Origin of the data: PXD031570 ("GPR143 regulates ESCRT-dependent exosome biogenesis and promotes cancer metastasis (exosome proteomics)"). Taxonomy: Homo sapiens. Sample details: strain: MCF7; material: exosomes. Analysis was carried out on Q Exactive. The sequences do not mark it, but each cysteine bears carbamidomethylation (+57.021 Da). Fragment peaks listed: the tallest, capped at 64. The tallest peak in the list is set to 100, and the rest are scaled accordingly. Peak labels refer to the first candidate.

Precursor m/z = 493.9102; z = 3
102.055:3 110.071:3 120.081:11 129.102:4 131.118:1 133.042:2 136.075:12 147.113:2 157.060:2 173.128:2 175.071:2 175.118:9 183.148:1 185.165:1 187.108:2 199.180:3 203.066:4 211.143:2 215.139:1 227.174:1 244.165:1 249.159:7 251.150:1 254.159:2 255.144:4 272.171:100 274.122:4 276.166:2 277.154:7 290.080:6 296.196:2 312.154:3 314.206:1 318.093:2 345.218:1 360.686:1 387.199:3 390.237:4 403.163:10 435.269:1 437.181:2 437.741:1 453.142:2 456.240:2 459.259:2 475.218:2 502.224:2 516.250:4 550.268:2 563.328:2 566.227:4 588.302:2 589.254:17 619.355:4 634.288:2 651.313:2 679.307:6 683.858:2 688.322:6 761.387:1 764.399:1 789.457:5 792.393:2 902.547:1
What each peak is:
m/z 175.118: y1 +R
m/z 272.171: y2 +P
m/z 387.199: y3 +D
m/z 502.224: y4 +D
m/z 589.254: y5 +S
m/z 688.322: y6 +V
m/z 277.154: b2 +YL
m/z 390.237: b3 +L
m/z 550.268: b4 +C
m/z 679.307: b5 +E
m/z 792.393: b6 +L
m/z 254.159: y2-H2O
m/z 255.144: y2-NH3
m/z 249.159: a2
m/z 651.313: a5
m/z 764.399: a6
m/z 175.071: int(SD-CO)
m/z 187.108: int(VS)
m/z 199.180: int(LL-CO)
m/z 203.066: int(SD)
m/z 227.174: int(LL)
m/z 274.122: int(LC)
m/z 290.080: int(CE)
m/z 318.093: int(SDD)
m/z 403.163: int(LCE)
m/z 516.250: int(LLCE)
m/z 102.055: immonium E
m/z 133.042: immonium C(cam)
m/z 136.075: immonium Y
Peptide: YLLCELVSDDPR
ID confidence: near certain
Alternatives: nothing close
Calculated mass: 1478.7075 Da
Precursor mass error: +0.8 ppm
Explained intensity: 75%
Bonds covered: 10 of 11
Taxon: Homo sapiens
Neutral mass: 1478.709 Da
Residues whose order the peaks leave open: Y1-L2